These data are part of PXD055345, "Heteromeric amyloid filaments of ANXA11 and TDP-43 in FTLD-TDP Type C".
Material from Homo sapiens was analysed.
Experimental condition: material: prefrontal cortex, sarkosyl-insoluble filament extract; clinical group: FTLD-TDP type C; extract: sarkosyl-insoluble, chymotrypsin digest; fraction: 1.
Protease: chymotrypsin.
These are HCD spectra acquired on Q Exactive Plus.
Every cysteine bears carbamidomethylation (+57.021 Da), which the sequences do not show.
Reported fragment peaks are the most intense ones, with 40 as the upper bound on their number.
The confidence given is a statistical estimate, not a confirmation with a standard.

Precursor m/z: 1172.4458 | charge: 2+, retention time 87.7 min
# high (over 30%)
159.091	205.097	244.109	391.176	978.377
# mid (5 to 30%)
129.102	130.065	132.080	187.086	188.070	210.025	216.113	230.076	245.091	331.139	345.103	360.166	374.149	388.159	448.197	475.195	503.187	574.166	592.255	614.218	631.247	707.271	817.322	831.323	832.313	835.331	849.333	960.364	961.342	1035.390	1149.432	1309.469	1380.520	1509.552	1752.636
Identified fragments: 205.097 y1, 391.176 y2, 448.197 y3, 592.255 y5, 707.271 y6, 835.331 y7, 230.076 b2, 345.103 b3, 574.166 b5, 849.333 b7, 978.377 b8, 1035.390 b9, 1149.432 b10, 1309.469 b11, 1380.520 b12, 1509.552 b13, 1752.636 b15, 187.086 y1-H2O, 817.322 y7-H2O, 831.323 b7-H2O, 832.313 b7-NH3, 960.364 b8-H2O, 961.342 b8-NH3, 216.113 internal GW-CO, 244.109 internal GW, 331.139 internal SGW, 388.159 internal GSGW, 159.091 immonium W
Likeliest peptide: DNDNDKFEGNCAEQDGSGWW
Certainty: confident
Modified residues: only the fixed ones
Molecular formula: C97H130N28O39S
Precursor mass error: -0.0 ppm
Explained intensity: 74%
Protein match: Fibrinogen gamma chain (FGG, P02679)
Residues: 342-361
Organism: Homo sapiens
Measured neutral mass: 2342.877 Da